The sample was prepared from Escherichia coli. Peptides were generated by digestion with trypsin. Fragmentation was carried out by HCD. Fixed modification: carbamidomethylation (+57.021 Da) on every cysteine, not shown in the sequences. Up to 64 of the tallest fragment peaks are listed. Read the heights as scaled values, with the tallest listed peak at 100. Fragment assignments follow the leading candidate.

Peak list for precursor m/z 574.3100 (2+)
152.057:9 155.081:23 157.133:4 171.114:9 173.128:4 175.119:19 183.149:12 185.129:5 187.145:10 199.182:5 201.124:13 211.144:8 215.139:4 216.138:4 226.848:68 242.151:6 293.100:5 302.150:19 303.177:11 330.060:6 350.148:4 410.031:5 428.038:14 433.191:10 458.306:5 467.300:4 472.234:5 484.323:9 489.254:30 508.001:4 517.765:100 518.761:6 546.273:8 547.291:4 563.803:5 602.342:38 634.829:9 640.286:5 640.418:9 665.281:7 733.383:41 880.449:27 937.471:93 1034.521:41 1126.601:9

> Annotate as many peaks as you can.
internal-PG 155.081, y1 175.119, a2 183.149, b2 211.144, internal-PGF 302.150, y3 303.177, internal-PGFM 433.191, y4-NH3 472.234, y4 489.254, y9^2 517.765, b5 546.273, y5 602.342, y6 733.383, y7 880.449, y8 937.471, y9 1034.521

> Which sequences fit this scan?
  IPGFMLWGAR - secure